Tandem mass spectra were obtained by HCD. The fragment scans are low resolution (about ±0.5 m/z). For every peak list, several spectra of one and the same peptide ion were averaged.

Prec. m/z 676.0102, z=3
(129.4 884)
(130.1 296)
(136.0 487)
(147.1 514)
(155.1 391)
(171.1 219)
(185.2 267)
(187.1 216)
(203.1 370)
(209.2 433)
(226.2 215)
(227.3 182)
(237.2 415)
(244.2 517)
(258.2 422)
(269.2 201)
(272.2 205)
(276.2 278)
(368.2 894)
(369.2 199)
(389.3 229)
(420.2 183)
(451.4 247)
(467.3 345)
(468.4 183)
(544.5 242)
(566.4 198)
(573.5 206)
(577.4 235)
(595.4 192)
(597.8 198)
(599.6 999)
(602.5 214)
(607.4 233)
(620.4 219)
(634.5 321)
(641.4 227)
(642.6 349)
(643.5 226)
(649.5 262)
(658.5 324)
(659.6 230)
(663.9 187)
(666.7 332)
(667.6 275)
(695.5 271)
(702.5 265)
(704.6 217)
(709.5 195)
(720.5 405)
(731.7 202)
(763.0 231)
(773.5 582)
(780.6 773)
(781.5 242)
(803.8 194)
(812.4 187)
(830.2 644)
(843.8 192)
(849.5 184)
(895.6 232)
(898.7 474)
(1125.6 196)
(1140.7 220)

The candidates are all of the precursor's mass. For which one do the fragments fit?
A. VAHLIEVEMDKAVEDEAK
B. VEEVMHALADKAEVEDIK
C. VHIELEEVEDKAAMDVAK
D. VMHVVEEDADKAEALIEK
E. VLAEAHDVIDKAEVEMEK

The answer is D. Looking at matched b and y ions, we get 4 for A, 3 for B, 5 for C, 18 for D and 3 for E.

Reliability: confident
Ion assignments: y16(3+) at 599.6, b3 at 368.2, y14(2+) at 780.6, y15(2+) at 830.2, y7 at 773.5, y1 at 147.1, y16(2+) at 898.7, a2 at 203.1, b4 at 467.3, y12(2+) at 666.7, y2 at 276.2, b6 at 695.5, y6 at 702.5, y8(2+) at 451.4, y10(2+) at 544.5, b14(2+) at 763.0, y3 at 389.3, y5 at 573.5, b3+i at 369.2, b5 at 566.4, b10 at 1125.6